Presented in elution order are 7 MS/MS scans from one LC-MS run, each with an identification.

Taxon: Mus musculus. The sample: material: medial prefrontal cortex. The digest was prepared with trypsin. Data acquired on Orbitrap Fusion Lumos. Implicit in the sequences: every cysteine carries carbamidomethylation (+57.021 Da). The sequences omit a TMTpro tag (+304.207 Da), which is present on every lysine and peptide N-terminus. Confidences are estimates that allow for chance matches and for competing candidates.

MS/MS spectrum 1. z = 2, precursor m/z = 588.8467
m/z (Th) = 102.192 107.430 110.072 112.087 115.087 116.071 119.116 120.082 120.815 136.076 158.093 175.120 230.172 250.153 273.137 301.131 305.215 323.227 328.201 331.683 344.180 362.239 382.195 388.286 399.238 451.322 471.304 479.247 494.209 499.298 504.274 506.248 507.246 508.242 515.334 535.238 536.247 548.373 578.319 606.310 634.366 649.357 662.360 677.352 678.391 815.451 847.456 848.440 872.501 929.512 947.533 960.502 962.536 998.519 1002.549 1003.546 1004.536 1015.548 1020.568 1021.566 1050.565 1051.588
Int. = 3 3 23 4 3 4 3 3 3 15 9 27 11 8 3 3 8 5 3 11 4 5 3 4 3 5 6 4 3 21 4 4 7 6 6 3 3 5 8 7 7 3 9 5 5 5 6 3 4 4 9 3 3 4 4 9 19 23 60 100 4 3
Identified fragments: y1 +R at 175.12, y5 at 515.33, y6 +Y at 678.39, y7 +H at 815.45, b1 +G at 362.24, b2 +H at 499.30, b3 +Y at 662.36, y1-NH3 at 158.09, y3-NH3 at 328.20, y4-NH3 at 399.24, a2 at 471.30, a3 at 634.37, immonium H at 110.07, immonium R-NH3 at 112.09, immonium Y at 136.08, cleaved tag at 305.22
Top hit: GHYVAGLR [highly likely, 90%]
Intensity explained: 28%

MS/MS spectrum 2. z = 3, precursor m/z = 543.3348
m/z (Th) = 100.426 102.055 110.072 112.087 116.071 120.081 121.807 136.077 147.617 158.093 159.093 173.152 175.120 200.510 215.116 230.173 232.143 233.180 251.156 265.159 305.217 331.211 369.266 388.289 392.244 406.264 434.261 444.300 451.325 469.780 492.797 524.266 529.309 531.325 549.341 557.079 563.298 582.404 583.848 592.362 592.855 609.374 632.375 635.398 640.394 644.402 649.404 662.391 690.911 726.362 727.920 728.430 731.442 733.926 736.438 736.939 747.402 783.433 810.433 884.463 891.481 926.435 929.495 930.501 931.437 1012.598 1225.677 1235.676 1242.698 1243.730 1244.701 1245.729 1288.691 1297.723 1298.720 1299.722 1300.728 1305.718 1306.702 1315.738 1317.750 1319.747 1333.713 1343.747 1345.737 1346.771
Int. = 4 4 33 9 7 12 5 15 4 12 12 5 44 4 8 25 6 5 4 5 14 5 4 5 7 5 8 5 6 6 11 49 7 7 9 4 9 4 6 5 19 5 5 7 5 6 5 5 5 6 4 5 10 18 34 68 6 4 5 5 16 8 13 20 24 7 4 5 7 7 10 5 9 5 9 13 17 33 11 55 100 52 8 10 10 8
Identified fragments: y1 +R at 175.12, y2 +G at 232.14, y3 +V at 331.21, y4 +L at 444.30, y5 +S at 531.33, y6 +L at 644.40, y7 +S at 731.44, y8 +C at 891.48, b1 2+ +K at 369.27, b3 2+ +CS at 492.80, b4 2+ +L at 549.34, b5 2+ +S at 592.86, b6 2+ +L at 649.40, y1-NH3 at 158.09, y2-NH3 at 215.12, b5-H2O 2+ at 583.85, b6-H2O 2+ at 640.39, immonium R-NH3 at 112.09, cleaved tag at 305.22
Top hit: KCSLSLVGR [almost certain, 99%]
Intensity explained: 18%

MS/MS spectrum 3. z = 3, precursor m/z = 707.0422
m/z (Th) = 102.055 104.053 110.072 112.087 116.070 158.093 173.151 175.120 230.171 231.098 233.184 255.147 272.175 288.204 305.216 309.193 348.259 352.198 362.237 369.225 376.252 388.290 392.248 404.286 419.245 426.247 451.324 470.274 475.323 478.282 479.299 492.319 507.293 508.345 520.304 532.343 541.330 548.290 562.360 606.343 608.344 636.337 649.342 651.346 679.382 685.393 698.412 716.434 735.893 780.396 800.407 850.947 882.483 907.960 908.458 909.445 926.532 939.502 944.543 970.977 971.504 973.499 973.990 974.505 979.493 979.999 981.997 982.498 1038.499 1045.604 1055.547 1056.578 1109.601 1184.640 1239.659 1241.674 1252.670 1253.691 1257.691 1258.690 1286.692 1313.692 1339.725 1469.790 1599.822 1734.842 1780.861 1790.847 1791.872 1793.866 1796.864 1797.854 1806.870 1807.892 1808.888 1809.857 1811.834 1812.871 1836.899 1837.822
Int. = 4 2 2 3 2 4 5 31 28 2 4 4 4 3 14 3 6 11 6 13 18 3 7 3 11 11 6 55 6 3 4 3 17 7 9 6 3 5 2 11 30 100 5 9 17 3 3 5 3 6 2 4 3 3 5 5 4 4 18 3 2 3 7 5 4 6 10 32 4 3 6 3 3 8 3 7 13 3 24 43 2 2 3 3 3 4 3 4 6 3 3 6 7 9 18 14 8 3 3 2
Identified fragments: y1 +R at 175.12, y2 +I at 288.20, y3 +M at 419.25, y4 +E at 548.29, y5 +T at 649.34, y6 2+ +K at 541.33, y8 +EE at 1339.73, y10 +ME at 1599.82, y10 2+ at 800.41, b1 +S at 392.25, b2 +Q at 520.30, b3 +M at 651.35, b4 +E at 780.40, b5 +E at 909.45, b7 2+ +EK at 735.89, b9 2+ +TE at 850.95, y1-NH3 at 158.09, b10-NH3 2+ at 907.96, a2 at 492.32, immonium E at 102.06, immonium M at 104.05, immonium R-NH3 at 112.09, cleaved tag at 305.22, b10-NH3 2+ isotope at 908.46
Top hit: SQMEEEKTEMIR [highly likely, 90%]
Intensity explained: 17%
Probably co-isolated: GLGPSIDTPPR/2 at m/z 707.41, with y2 at 272.18, y3 at 369.23, y4 at 470.27, b2 at 475.32, b3 at 532.34, b5 at 716.43, b7 at 944.54

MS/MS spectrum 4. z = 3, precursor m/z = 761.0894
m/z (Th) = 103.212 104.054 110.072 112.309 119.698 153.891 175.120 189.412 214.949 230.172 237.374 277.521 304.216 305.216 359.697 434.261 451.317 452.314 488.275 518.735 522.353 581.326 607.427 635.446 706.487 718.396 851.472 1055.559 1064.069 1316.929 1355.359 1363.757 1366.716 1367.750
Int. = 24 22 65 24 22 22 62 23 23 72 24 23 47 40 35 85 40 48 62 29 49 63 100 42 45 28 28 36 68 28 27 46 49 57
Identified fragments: y1 +R at 175.12, y2 +K at 607.43, y2 2+ at 304.22, y9 at 1363.76, b1 +E at 434.26, b2 +F at 581.33, b3 +H at 718.40, b3 2+ at 359.70, b6 2+ +SIG at 488.28, immonium H at 110.07, cleaved tag at 305.22
Top hit: EFHSIGVQVEEDKR [highly likely, 90%]
Intensity explained: 44%

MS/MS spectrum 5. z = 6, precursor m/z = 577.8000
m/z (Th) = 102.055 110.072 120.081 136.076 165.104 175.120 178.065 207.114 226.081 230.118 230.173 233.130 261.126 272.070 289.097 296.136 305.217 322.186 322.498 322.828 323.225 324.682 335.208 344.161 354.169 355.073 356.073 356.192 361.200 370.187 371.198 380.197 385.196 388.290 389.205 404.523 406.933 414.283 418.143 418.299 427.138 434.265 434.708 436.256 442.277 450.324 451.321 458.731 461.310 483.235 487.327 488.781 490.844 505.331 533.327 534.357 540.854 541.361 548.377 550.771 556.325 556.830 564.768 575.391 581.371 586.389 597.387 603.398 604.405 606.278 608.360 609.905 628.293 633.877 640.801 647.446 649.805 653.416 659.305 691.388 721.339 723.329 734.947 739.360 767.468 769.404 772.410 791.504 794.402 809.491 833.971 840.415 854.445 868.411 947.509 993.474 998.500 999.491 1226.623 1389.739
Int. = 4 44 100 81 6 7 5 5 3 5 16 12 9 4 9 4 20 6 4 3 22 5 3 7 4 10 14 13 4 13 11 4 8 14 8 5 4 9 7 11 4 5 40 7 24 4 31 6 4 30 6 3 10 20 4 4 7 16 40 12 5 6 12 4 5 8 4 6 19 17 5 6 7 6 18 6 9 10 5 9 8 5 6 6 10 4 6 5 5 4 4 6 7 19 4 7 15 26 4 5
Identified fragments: y1 +K at 451.32, y2 +P at 548.38, y3 2+ +K at 490.84, y4 2+ +T at 541.36, y5 2+ +H at 609.91, y5 3+ at 406.93, y6 2+ +S at 653.42, y7 2+ +Y at 734.95, b1 +H at 442.28, b3 +HC at 739.36, b3 2+ at 370.19, b4 +E at 868.41, b4 2+ at 434.71, b5 2+ +P at 483.24, b5 3+ at 322.50, b6 2+ +Y at 564.77, b7-H2O 2+ at 606.28, b8-H2O 2+ at 649.81, b9-H2O 2+ at 723.33, a1 at 414.28, a4 at 840.42, internal PY-CO at 233.13, internal PY at 261.13, internal CQ at 289.10, internal QEI at 371.20, internal CQE at 418.14, internal TK at 534.36, immonium E at 102.06, immonium H at 110.07, immonium F at 120.08, immonium Y at 136.08, cleaved tag at 305.22
Top hit: HHCEPYTSFCQEIYSHTKPK [almost certain, 99%]
Intensity explained: 55%

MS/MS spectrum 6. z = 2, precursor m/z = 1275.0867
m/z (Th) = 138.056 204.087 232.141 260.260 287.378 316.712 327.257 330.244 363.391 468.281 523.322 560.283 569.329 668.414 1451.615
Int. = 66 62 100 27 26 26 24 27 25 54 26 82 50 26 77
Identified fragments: y2 +GR at 232.14, y5 +VND at 560.28, y12 at 1451.62, b1 +Y at 468.28, b2 +T at 569.33
Top hit: YTVSASANGEMCLWDVNDGR [highly likely, 90%]
Intensity explained: 52%

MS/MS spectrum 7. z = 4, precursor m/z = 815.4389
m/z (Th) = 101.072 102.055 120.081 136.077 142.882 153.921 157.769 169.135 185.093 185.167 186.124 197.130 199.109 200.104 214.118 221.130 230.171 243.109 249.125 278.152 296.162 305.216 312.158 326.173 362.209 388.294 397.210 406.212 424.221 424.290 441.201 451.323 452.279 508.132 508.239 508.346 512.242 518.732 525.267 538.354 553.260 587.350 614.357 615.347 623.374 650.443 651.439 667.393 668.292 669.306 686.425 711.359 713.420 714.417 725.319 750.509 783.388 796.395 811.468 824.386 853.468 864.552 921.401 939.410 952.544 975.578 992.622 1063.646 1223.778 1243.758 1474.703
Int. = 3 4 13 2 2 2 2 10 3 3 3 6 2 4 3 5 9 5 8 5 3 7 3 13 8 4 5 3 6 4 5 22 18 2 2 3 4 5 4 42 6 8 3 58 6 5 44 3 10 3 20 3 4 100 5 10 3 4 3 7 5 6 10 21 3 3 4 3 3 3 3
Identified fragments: y1 +K at 451.32, y2 +S at 538.35, y3 +L at 651.44, y4 +V at 750.51, y5 +N at 864.55, y6 +Q at 992.62, y7 +A at 1063.65, b1 +F at 452.28, b2 +Y at 615.35, b3 +V at 714.42, b4 +P at 811.47, y6-NH3 at 975.58, a1 at 424.29, a2 at 587.35, a3 at 686.43, internal VP-CO at 169.14, internal NV-CO at 186.12, internal VP at 197.13, internal PT at 199.11, internal AQ at 200.10, internal NV at 214.12, internal QN at 243.11, internal PPT-H2O at 278.15, internal PPT at 296.16, internal VDP at 312.16, internal PVE at 326.17, internal PVEA at 397.21, internal PPTQ at 424.22, internal DPVE at 441.20, internal PPTQED at 668.29, immonium Q at 101.07, immonium E at 102.06, immonium F at 120.08, immonium Y at 136.08, cleaved tag at 305.22
Top hit: FYVPPTQEDGVDPVEAFAQNVLSK [highly likely, 90%]
Intensity explained: 73%